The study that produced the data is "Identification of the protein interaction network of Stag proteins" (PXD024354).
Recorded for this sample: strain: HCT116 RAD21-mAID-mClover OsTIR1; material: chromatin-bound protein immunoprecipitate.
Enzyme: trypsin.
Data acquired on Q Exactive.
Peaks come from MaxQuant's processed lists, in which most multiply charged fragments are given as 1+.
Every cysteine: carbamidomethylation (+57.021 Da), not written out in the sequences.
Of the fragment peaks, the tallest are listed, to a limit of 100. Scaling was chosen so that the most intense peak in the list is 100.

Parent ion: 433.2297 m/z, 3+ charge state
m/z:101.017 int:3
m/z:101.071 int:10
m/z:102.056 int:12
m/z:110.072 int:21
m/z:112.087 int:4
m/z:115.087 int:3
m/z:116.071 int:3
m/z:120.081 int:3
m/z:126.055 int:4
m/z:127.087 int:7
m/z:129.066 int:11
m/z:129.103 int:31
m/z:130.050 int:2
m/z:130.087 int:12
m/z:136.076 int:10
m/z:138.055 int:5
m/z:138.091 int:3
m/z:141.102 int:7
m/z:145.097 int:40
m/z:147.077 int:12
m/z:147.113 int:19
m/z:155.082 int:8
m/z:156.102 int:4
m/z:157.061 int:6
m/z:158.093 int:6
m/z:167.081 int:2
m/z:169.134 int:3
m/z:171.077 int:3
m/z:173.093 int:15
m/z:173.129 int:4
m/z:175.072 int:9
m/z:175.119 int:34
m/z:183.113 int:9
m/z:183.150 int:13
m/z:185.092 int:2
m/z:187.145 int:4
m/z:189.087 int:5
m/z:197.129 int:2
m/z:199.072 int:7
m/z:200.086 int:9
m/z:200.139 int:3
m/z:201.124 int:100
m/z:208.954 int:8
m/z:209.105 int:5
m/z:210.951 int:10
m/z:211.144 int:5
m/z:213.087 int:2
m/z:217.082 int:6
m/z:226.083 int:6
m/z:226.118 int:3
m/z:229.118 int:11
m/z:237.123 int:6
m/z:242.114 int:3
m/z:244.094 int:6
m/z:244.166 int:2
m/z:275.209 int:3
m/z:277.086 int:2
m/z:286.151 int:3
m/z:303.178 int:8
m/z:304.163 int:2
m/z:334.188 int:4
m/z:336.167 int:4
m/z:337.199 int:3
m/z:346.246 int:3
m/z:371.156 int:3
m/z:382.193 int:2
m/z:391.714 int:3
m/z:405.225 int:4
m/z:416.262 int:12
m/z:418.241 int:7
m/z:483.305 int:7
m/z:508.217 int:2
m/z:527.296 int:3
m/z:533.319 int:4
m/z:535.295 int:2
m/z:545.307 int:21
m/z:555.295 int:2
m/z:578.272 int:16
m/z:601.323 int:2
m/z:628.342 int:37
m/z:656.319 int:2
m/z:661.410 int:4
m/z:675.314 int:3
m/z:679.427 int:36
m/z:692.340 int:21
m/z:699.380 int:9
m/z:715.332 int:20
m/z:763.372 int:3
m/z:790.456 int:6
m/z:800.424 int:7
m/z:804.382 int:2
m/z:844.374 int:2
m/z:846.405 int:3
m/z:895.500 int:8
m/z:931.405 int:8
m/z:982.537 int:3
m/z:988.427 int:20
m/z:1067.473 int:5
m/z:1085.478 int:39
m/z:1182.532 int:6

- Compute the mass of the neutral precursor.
  The neutral mass is 1296.667 Da, from (m/z − 1.00728) × 3.

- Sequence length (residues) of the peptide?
  The peptide has 12 residues.

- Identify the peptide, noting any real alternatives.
  DLSSSEPVHAKK [very high, 99%]

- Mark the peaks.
  102.056 is immonium E, 110.072 is immonium H, 129.103 is y1-H2O, 130.087 is y1-NH3, 147.113 is y1, 201.124 is a2, 229.118 is b2, 275.209 is y2, 334.188 is int. PVH, 337.199 is int. HAK, 346.246 is y3, 405.225 is int. PVHA, 483.305 is y4, 533.319 is int. PVHAK, 679.427 is y6, 790.456 is y7-H2O, 895.500 is y8, 982.537 is y9

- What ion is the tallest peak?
  The peak at m/z 201.124 comes from a2, that is, the first 2 residues (DL), charge 1+, minus CO.

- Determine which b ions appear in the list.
  b2.

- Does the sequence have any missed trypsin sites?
  Missed sites: 1, after K11.